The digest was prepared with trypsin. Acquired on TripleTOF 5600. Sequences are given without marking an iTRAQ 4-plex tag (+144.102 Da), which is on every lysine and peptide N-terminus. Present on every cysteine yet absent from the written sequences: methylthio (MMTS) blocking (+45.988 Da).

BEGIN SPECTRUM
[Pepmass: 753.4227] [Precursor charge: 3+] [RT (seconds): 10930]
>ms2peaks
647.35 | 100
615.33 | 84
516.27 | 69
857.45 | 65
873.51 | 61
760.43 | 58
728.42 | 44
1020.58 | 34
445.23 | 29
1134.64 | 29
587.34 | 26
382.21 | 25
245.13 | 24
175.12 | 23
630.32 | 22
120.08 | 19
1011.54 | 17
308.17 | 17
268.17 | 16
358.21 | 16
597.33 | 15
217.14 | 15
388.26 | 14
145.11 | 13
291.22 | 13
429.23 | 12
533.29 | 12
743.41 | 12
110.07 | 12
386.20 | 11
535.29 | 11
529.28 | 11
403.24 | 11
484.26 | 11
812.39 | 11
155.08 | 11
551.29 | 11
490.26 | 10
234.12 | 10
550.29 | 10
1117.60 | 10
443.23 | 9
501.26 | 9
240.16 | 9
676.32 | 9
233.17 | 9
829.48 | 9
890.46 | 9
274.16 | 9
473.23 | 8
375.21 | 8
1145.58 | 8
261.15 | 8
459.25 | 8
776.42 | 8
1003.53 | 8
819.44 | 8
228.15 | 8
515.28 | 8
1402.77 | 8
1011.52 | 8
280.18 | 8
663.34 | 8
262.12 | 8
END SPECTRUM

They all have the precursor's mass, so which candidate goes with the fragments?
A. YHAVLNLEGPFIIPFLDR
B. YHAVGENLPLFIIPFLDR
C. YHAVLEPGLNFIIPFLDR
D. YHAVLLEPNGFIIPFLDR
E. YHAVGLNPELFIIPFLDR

YHAVLEPGLNFIIPFLDR, option C.

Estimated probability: 99%
Ions assigned: 110.07 = imm. H, 155.08 = PG internal, 245.13 = PF internal, 280.18 = a1, 308.17 = b1, 382.21 = PGLN internal, 386.20 = y3-NH3, 429.23 = b6²⁺, 445.23 = b2, 516.27 = b3, 550.29 = y4, 587.34 = a4, 597.33 = b4-H2O, 615.33 = b4, 630.32 = y5-NH3, 647.35 = y5, 728.42 = b5, 743.41 = y6-NH3, 760.43 = y6, 857.45 = b6, 873.51 = y7, 1011.54 = b8, 1020.58 = y8, 1117.60 = y9-NH3, 1134.64 = y9